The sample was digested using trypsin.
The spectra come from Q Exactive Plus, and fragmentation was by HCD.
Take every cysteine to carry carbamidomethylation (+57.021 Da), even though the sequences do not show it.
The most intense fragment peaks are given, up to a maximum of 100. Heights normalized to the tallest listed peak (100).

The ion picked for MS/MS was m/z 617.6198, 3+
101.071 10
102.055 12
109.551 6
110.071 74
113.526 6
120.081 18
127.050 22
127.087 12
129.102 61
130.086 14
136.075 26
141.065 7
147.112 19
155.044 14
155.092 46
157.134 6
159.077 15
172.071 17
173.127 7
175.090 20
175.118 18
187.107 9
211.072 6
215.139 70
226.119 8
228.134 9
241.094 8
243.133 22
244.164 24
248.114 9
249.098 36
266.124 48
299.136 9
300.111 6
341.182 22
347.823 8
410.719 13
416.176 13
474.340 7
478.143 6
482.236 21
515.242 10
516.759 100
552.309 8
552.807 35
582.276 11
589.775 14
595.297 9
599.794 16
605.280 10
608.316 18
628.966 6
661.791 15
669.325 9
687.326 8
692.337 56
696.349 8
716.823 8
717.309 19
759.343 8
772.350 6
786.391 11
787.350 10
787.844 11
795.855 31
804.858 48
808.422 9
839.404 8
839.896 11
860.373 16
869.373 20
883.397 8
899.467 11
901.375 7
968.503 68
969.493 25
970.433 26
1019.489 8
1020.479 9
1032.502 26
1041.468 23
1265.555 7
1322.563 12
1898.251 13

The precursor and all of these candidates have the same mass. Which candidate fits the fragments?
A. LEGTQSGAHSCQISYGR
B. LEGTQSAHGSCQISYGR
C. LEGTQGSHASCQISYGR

LEGTQGSHASCQISYGR (C).

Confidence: 99%
Explained peaks: 101.071 = immonium Q | 102.055 = immonium E | 110.071 = immonium H | 136.075 = immonium Y | 175.118 = y1 | 215.139 = a2 | 243.133 = b2 | 416.176 = int EGTQ | 482.236 = y4 | 589.775 = y10^2 | 661.791 = y12^2 | 716.823 = y13-18^2 | 717.309 = y13-17^2 | 795.855 = y15-18^2 | 804.858 = y15^2 | 860.373 = y16-18^2 | 869.373 = y16^2 | 883.397 = y7 | 970.433 = y8 | 1041.468 = y9 | 1265.555 = y11 | 1322.563 = y12